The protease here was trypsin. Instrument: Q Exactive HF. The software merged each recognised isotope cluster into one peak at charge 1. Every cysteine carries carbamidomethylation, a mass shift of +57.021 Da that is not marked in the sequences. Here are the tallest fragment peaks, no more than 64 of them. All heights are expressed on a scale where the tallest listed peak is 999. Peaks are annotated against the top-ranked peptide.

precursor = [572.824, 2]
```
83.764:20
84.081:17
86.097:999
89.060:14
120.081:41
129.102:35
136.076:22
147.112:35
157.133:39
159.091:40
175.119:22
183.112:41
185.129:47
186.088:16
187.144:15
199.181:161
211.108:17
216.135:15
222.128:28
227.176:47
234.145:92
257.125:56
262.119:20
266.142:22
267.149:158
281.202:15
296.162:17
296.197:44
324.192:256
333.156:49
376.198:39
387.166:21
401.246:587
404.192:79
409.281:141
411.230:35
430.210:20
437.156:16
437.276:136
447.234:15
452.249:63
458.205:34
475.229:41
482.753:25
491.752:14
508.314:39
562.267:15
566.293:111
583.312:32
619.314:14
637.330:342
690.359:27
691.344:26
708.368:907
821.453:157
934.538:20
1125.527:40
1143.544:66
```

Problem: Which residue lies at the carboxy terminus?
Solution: Lysine, i.e. K.

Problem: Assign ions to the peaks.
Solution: 86.097 [imm. L/I] | 708.368 [y_7] | 637.330 [y_6] | 324.192 [b_3] | 199.181 [int. LI-CO] | 821.453 [y_8] | 409.281 [a_4] | 437.276 [b_4] | 566.293 [y_5] | 234.145 [y_2] | 404.192 [int. AANF] | 452.249 [y_4] | 257.125 [int. AAN] | 333.156 [int. ANF] | 227.176 [int. LI] | 185.129 [int. IA] | 296.197 [a_3] | 120.081 [imm. F] | 183.112 [a_2] | 157.133 [int. IA-CO] | 508.314 [b_5] | 129.102 [y_1-H2O] | 147.112 [y_1] | 411.230 [y_8^2+] | 690.359 [y_7-H2O] | 691.344 [y_7-NH3] | 934.538 [y_9] | 262.119 [int. NF] | 84.081 [imm. K-NH3] | 211.108 [b_2] | 186.088 [int. AN] | 216.135 [y_2-H2O]

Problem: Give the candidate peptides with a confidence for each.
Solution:
1. (-17.03)-QVLIAANFASK	very high, 99%

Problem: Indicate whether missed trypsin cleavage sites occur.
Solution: None present.